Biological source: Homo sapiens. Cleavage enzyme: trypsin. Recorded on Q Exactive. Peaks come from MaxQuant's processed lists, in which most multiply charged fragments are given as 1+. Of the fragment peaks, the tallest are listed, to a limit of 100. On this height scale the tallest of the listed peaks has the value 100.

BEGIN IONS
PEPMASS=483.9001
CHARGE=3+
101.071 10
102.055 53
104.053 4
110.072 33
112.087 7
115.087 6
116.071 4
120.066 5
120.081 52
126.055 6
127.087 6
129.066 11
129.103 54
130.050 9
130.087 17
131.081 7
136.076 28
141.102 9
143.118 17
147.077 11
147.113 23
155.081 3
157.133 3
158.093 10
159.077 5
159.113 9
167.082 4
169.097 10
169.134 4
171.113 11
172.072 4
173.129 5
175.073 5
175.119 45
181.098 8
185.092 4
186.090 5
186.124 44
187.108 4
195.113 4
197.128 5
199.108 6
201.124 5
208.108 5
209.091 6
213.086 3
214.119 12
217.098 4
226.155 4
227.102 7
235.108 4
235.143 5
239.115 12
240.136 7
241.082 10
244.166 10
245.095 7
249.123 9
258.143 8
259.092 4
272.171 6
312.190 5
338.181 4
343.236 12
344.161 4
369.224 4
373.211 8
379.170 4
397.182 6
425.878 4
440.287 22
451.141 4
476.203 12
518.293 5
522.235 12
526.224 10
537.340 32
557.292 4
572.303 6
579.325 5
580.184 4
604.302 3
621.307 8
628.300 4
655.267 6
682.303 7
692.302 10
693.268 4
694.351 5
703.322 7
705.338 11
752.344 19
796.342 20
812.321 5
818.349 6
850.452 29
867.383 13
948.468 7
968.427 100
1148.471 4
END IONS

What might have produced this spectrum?
#1 HTSAEEEEPPPVK	near certain, 99%

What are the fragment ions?
Imm-E (102.055) | Imm-H (110.072) | y1-H2O (129.103) | y1-NH3 (130.087) | y1 (147.113) | b2 (239.115) | y3 (343.236) | b4-H2O (379.170) | b4 (397.182) | y4 (440.287) | b5 (526.224) | y5 (537.340) | b6 (655.267)

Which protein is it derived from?
Histone-lysine N-methyltransferase NSD3 (NSD3, Q9BZ95), residues 455 to 467.